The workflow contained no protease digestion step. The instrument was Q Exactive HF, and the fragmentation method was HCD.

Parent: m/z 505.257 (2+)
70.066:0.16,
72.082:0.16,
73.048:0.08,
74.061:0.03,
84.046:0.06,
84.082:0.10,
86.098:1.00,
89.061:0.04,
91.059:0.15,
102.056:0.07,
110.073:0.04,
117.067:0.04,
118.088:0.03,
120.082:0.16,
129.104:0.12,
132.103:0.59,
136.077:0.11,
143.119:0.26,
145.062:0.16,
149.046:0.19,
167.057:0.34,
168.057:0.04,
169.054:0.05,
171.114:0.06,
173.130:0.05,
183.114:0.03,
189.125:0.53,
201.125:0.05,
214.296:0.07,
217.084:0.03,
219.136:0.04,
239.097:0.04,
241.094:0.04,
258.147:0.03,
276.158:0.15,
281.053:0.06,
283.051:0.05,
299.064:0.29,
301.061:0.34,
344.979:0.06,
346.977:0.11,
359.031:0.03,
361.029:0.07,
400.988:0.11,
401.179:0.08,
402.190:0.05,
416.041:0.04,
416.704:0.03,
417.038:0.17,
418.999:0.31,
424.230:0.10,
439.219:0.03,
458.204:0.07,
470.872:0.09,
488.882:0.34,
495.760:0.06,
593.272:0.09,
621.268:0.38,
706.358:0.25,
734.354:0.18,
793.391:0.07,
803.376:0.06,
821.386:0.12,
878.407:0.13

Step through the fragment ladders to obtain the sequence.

The neutral mass calculated from the precursor m/z 505.257 and charge 2+ is 1008.499 Da.

The y series is read from the C-terminus and starts from water plus a proton (19.018):
y1 132.103: +113.085 = L/I
y2 189.125: +57.022 = G
y3 276.158: +87.033 = S
Mass difference, last y ion to MH+: 733.35 = a gap, left open

From the N-terminus, the b series, with one proton (1.007) as its origin:
b ion 401.179: +400.172 = a gap, left open
b ion 458.204: +57.025 = G
b ion 621.268: +163.064 = Y
b ion 734.354: +113.086 = L/I
b ion 821.386: +87.032 = S
b ion 878.407: +57.021 = G
The whole peptide (MH+ - H2O) lies 113.09 above the last b ion, matching L/I

Sequence with mass gaps: {400.172}GYLSGL. Leu and Ile weigh the same, so both are written L.

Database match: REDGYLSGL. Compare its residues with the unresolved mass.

The gap of 400.172 is RED, calculated 400.171.
The peptide's calculated mass is 1008.488 Da.

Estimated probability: 99%
Explained peaks: 132.103 y1, 189.125 y2, 276.158 y3, 401.179 b3, 458.204 b4, 621.268 b5, 734.354 b6, 821.386 b7, 878.407 b8, 171.114 y2-H2O, 258.147 y3-H2O, 803.376 b7-H2O, 402.190 b7-H2O++, 593.272 a5, 706.358 a6, 793.391 a7, 117.067 internal SG-CO, 145.062 internal SG, 173.130 internal LS-CO, 183.114 internal LS-H2O, 201.125 internal LS, 84.046 immonium E-H2O, 86.098 immonium L/I, 102.056 immonium E, 136.077 immonium Y